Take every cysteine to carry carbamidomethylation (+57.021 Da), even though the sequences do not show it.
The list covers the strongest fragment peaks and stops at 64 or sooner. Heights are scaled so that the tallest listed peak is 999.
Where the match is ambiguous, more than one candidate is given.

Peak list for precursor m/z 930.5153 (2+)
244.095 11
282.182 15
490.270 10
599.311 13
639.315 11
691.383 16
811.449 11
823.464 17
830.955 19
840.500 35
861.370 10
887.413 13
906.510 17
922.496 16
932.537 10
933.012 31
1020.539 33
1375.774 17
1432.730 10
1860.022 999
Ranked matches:
1. SIANVNKLN(+0.98)GFLVDQVK | 0.35
2. SIANVNKLNGFLVDQ(+0.98)VK | 0.05
Same sequence; the site is what is uncertain.
Observed mass: 1859.016 Da
Fragment annotation, assuming the first:
mz,ion
599.311,b6+
823.464,b8-NH3+
840.500,b8+
1020.539,y9+
1375.774,y12+
1860.022,precursor+

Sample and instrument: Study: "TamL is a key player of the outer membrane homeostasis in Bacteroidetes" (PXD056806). Species of origin: Flavobacterium johnsoniae. Sample details: medium: CYE medium. Digested with trypsin. MS used: timsTOF Pro.